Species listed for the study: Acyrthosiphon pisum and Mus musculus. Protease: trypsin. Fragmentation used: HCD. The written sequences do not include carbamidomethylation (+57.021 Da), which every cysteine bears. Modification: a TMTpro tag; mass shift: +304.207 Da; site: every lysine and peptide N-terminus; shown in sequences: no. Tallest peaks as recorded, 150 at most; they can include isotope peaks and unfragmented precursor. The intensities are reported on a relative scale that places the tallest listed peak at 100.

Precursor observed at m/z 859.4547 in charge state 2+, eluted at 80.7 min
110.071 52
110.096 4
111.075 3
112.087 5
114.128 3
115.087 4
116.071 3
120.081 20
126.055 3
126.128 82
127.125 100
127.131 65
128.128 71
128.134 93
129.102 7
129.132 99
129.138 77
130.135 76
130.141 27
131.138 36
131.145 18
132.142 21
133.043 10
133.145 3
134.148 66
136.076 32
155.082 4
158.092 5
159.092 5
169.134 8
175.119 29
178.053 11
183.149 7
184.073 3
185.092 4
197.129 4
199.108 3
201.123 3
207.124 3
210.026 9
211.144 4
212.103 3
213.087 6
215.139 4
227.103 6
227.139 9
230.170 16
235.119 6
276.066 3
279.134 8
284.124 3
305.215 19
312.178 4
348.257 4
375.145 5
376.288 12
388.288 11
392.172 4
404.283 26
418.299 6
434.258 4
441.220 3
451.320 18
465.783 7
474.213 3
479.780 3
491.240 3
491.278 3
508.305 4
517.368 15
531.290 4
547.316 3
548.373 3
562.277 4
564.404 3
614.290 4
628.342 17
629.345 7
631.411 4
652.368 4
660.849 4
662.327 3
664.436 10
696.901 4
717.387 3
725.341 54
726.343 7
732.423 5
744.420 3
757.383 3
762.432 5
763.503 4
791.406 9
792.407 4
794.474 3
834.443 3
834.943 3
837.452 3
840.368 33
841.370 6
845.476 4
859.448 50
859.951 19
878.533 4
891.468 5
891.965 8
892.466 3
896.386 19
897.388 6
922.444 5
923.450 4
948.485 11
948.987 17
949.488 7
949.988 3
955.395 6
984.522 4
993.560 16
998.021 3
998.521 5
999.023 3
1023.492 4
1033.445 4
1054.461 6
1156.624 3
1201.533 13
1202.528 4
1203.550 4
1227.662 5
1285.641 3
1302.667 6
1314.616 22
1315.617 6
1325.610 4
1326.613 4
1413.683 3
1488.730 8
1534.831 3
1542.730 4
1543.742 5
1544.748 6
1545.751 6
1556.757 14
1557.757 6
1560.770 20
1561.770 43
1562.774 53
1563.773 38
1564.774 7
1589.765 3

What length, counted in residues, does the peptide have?
The peptide is 12 residues long.

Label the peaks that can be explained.
175.119: y1, 392.172: y3, 491.240: y4, 562.277: y5, 725.341: y6, 840.368: y7, 955.395: y8, 1054.461: y9, 1201.533: y10, 1314.616: y11, 404.283: b1, 517.368: b2, 664.436: b3, 763.503: b4, 878.533: b5, 993.560: b6, 1156.624: b7, 1227.662: b8, 158.092: y1-17, 375.145: y3-17, 474.213: y4-17, 376.288: a1, 859.448: p^2+, 112.087: imm. R-17, 120.081: imm. F, 133.043: imm. C(cam), 136.076: imm. Y, 305.215: intact tag, 126.128: reporter, 127.125: reporter, 127.131: reporter, 128.128: reporter, 128.134: reporter, 129.132: reporter, 129.138: reporter, 130.135: reporter, 130.141: reporter, 131.138: reporter, 131.145: reporter, 132.142: reporter, 133.145: reporter, 134.148: reporter, 726.343: y6 isotope, 841.370: y7 isotope, 859.951: p^2+ isotope, 1202.528: y10 isotope, 1315.617: y11 isotope

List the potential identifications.
1. VIFVDDYAVGCR, 90%

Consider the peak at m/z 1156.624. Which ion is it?
Peak at m/z 1156.624, assigned b7: the first 7 residues (VIFVDDY), charge 1+.